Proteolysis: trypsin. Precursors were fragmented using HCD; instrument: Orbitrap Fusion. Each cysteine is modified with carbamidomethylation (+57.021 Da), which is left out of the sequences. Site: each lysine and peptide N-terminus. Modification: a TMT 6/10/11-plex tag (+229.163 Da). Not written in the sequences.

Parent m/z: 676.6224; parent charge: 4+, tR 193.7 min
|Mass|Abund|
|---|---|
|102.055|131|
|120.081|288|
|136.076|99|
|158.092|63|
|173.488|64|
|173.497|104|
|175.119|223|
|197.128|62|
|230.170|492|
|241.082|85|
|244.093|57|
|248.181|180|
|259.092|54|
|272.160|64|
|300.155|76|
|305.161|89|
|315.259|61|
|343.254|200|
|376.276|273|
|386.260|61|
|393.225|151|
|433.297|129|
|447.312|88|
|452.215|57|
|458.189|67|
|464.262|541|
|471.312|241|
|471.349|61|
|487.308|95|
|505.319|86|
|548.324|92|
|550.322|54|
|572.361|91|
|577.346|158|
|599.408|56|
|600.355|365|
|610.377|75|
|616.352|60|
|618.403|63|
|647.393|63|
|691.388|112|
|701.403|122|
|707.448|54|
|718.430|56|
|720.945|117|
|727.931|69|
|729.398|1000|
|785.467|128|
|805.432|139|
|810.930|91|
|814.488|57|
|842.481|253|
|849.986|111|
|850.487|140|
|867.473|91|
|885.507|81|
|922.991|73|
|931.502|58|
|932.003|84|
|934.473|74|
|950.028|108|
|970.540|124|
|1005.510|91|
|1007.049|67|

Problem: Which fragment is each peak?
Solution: imm(E) = 102.055, imm(F) = 120.081, y1-17 = 158.092, y1 = 175.119, whole tag = 230.170, internal-EE-18 = 241.082, internal-EN = 244.093, internal-EE = 259.092, y2-17 = 305.161, a1 = 315.259, b1 = 343.254, y3 = 393.225, y4 = 464.262, b2 = 471.312, internal-LK = 471.349, internal-KE = 487.308, a3 = 572.361, y5 = 577.346, internal-QLK = 599.408, b3 = 600.355, internal-KEE = 616.352, y6 = 691.388, a4 = 701.403, b8^2 = 720.945, b4 = 729.398, b9^2 = 785.467, y7 = 805.432, y12^2 = 810.930, a5 = 814.488, b5 = 842.481, b10^2 = 849.986, b10^2 isotope = 850.487, y13^2 = 867.473, b11^2 = 885.507, y14-17^2 = 922.991, y14^2 = 931.502, y14^2 isotope = 932.003, y8 = 934.473, b12^2 = 950.028, b6 = 970.540, y9 = 1005.510, b13^2 = 1007.049

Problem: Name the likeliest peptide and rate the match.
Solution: LQEEIQLKEEAENNLAAFR
Confidence in the match: 99%
Lower-ranked matches: nothing close

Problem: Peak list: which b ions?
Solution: b1, b2, b3, b4, b5, b6, b8, b9, b10, b11, b12 and b13.